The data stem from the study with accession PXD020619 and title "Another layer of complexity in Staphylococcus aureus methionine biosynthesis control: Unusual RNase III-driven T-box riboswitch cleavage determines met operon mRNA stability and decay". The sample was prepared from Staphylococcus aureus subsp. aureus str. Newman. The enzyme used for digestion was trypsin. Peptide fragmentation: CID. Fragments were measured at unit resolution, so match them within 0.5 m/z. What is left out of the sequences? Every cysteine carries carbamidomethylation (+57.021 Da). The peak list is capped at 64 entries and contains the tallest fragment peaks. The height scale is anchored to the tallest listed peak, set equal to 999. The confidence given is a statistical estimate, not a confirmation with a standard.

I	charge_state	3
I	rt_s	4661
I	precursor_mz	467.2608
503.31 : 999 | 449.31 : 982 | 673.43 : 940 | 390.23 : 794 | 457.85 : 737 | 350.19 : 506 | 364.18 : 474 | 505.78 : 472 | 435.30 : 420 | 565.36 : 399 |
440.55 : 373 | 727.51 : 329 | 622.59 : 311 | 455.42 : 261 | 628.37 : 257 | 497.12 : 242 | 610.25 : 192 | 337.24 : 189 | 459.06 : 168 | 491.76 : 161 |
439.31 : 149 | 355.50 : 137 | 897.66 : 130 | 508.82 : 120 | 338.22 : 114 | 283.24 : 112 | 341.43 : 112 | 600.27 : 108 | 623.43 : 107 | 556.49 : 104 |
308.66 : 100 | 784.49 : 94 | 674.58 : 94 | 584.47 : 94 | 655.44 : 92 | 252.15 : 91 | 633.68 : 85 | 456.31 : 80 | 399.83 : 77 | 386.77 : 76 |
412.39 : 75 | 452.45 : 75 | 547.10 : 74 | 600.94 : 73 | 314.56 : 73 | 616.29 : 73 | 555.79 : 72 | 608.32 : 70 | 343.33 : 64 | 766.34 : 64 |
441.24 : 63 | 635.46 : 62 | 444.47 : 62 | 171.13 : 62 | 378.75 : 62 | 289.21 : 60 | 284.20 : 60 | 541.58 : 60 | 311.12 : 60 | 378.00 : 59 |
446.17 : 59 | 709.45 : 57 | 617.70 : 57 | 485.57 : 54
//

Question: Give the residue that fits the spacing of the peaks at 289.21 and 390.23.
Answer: The separation is 101.02, consistent with threonine (T) at residue mass 101.05.

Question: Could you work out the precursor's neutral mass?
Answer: Take the m/z, subtract 1.00728, multiply what remains by 3, and you get 1398.761 Da.

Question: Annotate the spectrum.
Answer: 503.31: y4; 449.31: b8++; 673.43: y6; 390.23: y3; 364.18: b6++; 505.78: b9++; 727.51: b6; 628.37: b5; 610.25: b5-H2O; 337.24: y6++; 897.66: b8; 556.49: b10++; 308.66: y5++; 784.49: b7; 674.58: y6 isotope; 655.44: y6-H2O; 252.15: y4++; 386.77: y7++; 616.29: y5; 289.21: y2; 709.45: b6-H2O

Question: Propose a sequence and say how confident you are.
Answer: EDRNLVGILTNR (very high, 99%)

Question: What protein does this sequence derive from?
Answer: Inosine-5'-monophosphate dehydrogenase (guaB, P65169), residues 130 to 141.

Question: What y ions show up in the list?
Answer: y2, y3, y4, y5, y6 and y7.